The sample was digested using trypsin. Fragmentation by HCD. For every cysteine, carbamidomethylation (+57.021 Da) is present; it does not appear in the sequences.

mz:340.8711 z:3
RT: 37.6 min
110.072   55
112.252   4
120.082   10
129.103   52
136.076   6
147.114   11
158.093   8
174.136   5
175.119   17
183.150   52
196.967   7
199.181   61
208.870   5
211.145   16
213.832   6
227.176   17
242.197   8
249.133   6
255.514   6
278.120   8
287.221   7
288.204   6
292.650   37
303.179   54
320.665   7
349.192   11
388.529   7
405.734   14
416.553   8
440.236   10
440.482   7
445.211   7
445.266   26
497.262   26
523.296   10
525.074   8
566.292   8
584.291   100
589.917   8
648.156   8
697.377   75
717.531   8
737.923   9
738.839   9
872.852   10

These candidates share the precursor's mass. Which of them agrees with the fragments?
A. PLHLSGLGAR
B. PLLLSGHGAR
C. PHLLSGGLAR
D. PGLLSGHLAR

PLLLSGHGAR, option B.

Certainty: almost certain
Annotation:
110.072,imm. H
158.093,y1-NH3
175.119,y1
183.150,a2
199.181,internal-LL-CO
211.145,b2
227.176,internal-LL
249.133,y5(2+)
292.650,y6(2+)
303.179,y3
349.192,y7(2+)
405.734,y8(2+)
440.236,y4
497.262,y5
584.291,y6
697.377,y7